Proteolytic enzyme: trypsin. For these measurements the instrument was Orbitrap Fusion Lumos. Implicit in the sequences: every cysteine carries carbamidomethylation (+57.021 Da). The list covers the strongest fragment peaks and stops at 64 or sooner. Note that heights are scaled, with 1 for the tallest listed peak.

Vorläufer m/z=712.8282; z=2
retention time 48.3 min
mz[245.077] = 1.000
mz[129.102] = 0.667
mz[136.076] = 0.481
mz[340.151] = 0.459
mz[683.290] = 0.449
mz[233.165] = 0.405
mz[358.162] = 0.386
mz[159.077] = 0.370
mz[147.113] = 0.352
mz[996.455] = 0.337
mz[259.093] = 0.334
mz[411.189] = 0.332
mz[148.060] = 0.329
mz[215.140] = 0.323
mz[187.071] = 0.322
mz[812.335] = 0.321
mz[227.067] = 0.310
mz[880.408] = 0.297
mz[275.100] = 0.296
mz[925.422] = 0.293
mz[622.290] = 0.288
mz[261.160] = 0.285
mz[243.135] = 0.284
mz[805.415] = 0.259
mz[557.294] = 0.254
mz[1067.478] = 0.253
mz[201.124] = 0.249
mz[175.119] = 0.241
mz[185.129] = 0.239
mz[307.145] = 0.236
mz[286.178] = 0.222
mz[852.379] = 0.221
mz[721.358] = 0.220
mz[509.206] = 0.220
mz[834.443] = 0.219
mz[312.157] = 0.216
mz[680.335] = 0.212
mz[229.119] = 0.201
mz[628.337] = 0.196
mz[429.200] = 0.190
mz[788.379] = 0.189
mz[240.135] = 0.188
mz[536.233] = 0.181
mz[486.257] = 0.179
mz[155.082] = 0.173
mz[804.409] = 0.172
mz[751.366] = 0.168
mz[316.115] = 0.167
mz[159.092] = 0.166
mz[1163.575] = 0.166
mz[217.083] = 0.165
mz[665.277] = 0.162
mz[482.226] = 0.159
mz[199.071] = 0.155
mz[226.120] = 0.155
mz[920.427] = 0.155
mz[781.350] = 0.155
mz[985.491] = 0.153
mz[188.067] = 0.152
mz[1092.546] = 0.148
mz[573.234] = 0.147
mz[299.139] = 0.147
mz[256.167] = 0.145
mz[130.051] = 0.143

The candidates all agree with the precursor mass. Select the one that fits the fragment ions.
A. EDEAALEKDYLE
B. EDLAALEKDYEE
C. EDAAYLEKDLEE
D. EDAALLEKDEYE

B, that is, EDLAALEKDYEE. Ion matches (b and y): 2 for A, 9 for B, 4 for C and 7 for D.

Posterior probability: 99%
Labelled peaks:
- 148.06: y_1
- 683.29: y_5
- 812.34: y_6
- 925.42: y_7
- 996.46: y_8
- 245.08: b_2
- 358.16: b_3
- 429.20: b_4
- 985.49: b_9
- 130.05: y_1-H2O
- 259.09: y_2-H2O
- 665.28: y_5-H2O
- 227.07: b_2-H2O
- 340.15: b_3-H2O
- 411.19: b_4-H2O
- 482.23: b_5-H2O
- 217.08: a_2
- 256.17: internal LAA
- 486.26: internal LEKD
- 536.23: internal EKDY
- 136.08: imm. Y